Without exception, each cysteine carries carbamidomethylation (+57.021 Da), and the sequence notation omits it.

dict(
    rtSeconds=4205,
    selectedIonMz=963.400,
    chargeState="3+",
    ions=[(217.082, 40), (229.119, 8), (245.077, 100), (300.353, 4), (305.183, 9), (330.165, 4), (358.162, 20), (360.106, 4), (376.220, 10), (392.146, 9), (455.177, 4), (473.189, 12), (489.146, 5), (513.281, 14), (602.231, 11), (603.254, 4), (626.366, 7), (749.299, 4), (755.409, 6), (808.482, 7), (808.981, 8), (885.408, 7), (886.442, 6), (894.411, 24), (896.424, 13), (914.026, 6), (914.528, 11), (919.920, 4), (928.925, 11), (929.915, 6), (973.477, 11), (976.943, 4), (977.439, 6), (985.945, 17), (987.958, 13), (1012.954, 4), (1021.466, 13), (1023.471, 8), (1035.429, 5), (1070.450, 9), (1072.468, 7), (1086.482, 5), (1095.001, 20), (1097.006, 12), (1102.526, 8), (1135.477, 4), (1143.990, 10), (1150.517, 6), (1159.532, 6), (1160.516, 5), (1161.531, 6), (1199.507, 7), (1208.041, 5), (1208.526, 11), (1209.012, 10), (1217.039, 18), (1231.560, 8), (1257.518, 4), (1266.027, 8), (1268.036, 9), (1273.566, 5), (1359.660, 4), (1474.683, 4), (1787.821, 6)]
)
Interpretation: DEIDEFANS[+79.9663]PSEDKEESMEIHATGK [98%]
Matched intensity: 73%; Backbone bonds with an ion: 17 of 24; Protein match: Chromodomain-helicase-DNA-binding protein 7 (CHD7, Q9P2D1); Position in protein: 1866-1890; Neutral mass: 2887.178 Da; Order taken from the database: D1-E2, A7-S9, P10-E12, T23-K25
Fragment ions: 217.082 = a2, 229.119 = internal-ID, 245.077 = b2, 305.183 = y3, 330.165 = a3, 358.162 = b3, 376.220 = y4, 392.146 = internal-DEF, 455.177 = b4-H2O, 473.189 = b4, 513.281 = y5, 602.231 = b5, 626.366 = y6, 749.299 = b6, 755.409 = y7, 885.408 = y16-H2O 2+, 886.442 = y8, 894.411 = y16 2+, 928.925 = y17-H3PO4 2+, 973.477 = y9, 985.945 = y18-H3PO4 2+, 1021.466 = y19-H3PO4 2+, 1070.450 = y19 2+, 1095.001 = y20-H3PO4 2+, 1102.526 = y10, 1135.477 = y20-NH3 2+, 1143.990 = y20 2+, 1159.532 = y21-H3PO4 2+, 1199.507 = y21-H2O 2+, 1208.526 = y21 2+, 1217.039 = y22-H3PO4 2+, 1231.560 = y11, 1257.518 = y22-NH3 2+, 1266.027 = y22 2+, 1273.566 = y23-H3PO4 2+, 1359.660 = y12, 1474.683 = y13, 1787.821 = y16

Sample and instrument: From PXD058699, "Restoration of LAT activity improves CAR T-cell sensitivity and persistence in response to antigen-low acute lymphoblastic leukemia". Sample species: Homo sapiens. Sample details: strain: Jurkat (CD22BBz CAR clone) co-incubated with NALM6; material: cells; time: 15 min co-incubation; extract: phosphopeptides (TiO2 and Fe-NTA enrichment); fraction: high pH fraction 11. Proteins were subjected to digestion with trypsin. The instrument was Q Exactive HF-X, and the fragmentation method was HCD.